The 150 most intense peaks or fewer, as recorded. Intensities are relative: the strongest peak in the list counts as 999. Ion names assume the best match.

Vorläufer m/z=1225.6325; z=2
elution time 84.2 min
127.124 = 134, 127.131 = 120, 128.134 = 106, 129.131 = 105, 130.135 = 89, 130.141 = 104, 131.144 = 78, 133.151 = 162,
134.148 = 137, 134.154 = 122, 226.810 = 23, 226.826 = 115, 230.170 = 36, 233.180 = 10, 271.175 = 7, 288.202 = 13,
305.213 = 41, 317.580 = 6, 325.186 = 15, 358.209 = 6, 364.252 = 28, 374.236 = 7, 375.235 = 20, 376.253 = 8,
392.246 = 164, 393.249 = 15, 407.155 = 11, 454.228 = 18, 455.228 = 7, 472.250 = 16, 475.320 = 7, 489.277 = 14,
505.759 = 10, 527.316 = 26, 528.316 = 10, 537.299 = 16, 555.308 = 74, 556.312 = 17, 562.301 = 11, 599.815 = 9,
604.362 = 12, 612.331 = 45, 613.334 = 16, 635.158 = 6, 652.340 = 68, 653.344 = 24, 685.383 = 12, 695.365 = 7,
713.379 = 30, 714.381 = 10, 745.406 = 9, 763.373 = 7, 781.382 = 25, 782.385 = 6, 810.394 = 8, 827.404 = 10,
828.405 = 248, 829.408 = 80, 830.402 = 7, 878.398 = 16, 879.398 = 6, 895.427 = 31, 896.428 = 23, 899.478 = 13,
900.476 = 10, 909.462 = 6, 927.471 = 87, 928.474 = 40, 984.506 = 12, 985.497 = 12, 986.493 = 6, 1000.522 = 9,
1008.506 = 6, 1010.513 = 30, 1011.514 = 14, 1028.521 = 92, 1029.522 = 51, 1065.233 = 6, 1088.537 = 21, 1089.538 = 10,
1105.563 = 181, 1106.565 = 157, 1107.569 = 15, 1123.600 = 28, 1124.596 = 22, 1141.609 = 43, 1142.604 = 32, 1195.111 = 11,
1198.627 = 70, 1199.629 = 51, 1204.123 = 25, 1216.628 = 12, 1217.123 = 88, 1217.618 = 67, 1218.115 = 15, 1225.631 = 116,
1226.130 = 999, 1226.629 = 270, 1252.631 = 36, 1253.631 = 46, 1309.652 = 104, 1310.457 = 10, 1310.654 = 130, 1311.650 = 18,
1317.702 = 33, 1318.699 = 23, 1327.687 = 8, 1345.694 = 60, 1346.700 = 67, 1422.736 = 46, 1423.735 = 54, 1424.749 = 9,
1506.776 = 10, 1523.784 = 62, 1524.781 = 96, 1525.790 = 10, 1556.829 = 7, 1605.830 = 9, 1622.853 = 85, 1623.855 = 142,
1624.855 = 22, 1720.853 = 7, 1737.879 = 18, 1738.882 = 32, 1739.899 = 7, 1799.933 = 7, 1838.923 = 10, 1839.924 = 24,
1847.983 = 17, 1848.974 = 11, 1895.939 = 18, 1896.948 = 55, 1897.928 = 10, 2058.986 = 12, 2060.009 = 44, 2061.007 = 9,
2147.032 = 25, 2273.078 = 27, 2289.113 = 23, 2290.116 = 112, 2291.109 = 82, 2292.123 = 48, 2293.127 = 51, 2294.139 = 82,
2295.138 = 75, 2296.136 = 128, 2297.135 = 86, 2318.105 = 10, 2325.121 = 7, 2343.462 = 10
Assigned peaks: 127.124 reporter ion, 127.131 reporter ion, 128.134 reporter ion, 129.131 reporter ion, 130.135 reporter ion, 130.141 reporter ion, 131.144 reporter ion, 133.151 reporter ion, 134.148 reporter ion, 134.154 reporter ion, 271.175 y2-NH3, 288.202 y2, 305.213 cleaved tag, 325.186 internal PIN, 358.209 y3-NH3, 364.252 a1, 375.235 y3, 392.246 b1, 393.249 b1 M+1, 407.155 internal NEY, 454.228 internal PINE, 455.228 internal PINE M+1, 472.250 y4-NH3, 489.277 y4, 527.316 a2, 528.316 a2 M+1, 537.299 b2-H2O, 555.308 b2, 556.312 b2 M+1, 612.331 b3, 613.334 b3 M+1, 652.340 y5, 653.344 y5 M+1, 685.383 a4, 695.365 b4-H2O, 713.379 b4, 714.381 b4 M+1, 763.373 y6-H2O, 781.382 y6, 782.385 y6 M+1, 810.394 b5-H2O, 828.405 b5, 829.408 b5 M+1, 878.398 y7-NH3, 879.398 y7-NH3 M+1, 895.427 y7, 896.428 y7 M+1, 899.478 a6, 900.476 a6 M+1, 909.462 b6-H2O, 927.471 b6, 928.474 b6 M+1, 1000.522 a7, 1008.506 y8, 1010.513 b7-H2O, 1011.514 b7-H2O M+1, 1028.521 b7, 1029.522 b7 M+1, 1088.537 y9-NH3, 1089.538 y9-NH3 M+1, 1105.563 y9, 1106.565 y9 M+1, 1107.569 y9 M+2, 1123.600 b8-H2O, 1124.596 b8-H2O M+1, 1141.609 b8, 1142.604 b8 M+1, 1198.627 b9, 1199.629 b9 M+1, 1216.628 precursor-H2O++, 1217.123 precursor-NH3++, 1217.618 precursor-NH3++ M+1, 1218.115 precursor-NH3++ M+2, 1225.631 precursor++, 1252.631 y10, 1253.631 y10 M+1, 1309.652 y11, 1310.654 y11 M+1, 1311.650 y11 M+2, 1317.702 a10, 1318.699 a10 M+1, 1327.687 b10-H2O, 1345.694 b10, 1346.700 b10 M+1, 1422.736 y12, 1423.735 y12 M+1, 1424.749 y12 M+2, 1523.784 y13, 1524.781 y13 M+1, 1525.790 y13 M+2, 1605.830 y14-NH3, 1622.853 y14, 1623.855 y14 M+1, 1624.855 y14 M+2, 1720.853 y15-NH3, 1737.879 y15, 1738.882 y15 M+1, 1739.899 y15 M+2, 1838.923 y16, 1895.939 y17
Putative IDs: {"[TMTpro]-SYGTDVTLGFPINEYNSLR": "very strong"}
Mods: a TMTpro tag on the N-terminus | Precursor mass error: +2.2 ppm | Share of listed intensity explained: 65% | Backbone bonds with an ion: 17 of 18 | Observed mass: 2449.250 Da | Stretches of unproven order: L18-R19

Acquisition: Protease used: trypsin. Source instrument: Orbitrap Fusion Lumos.